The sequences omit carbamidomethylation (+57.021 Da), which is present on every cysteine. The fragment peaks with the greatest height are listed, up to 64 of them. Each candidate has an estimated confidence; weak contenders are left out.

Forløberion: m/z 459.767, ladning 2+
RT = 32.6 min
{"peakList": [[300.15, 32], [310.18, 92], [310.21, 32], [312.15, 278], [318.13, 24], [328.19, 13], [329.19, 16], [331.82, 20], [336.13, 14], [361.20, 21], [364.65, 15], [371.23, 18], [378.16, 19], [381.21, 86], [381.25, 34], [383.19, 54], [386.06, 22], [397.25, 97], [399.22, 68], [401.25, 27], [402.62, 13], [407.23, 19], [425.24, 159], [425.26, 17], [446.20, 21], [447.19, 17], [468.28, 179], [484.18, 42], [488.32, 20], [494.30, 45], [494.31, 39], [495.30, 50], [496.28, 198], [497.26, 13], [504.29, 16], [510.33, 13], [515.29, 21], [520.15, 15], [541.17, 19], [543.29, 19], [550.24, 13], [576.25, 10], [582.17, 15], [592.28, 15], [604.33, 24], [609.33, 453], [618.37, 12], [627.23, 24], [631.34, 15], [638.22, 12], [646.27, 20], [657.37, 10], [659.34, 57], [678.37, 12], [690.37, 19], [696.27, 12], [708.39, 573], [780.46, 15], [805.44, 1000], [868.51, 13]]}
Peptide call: LADVPLYK
ID confidence: high, 95%
PTMs: none | Formula: C44H71N9O12 | Calculated mass: 917.5222 Da | Explained intensity: 52% | Bond coverage: 5 of 7 | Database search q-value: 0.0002 | Stretches of unproven order: A2-D3, Y7-K8
Fragment annotation:
y7 805.44
int. DVP 312.15
b5 496.28
a5 468.28
int. DVPL 425.24
y2 310.18
b4-H2O 381.21
b4 399.22
int. ADVP 383.19
int. VPL 310.21
b3 300.15
a4 371.23

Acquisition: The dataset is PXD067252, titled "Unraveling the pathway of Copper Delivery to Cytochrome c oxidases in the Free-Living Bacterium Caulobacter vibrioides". Sampled organism(s): Caulobacter vibrioides NA1000. Recorded for this sample: strain: NA1000; material: whole cells. Proteins were digested with trypsin. Instrument | timsTOF Pro.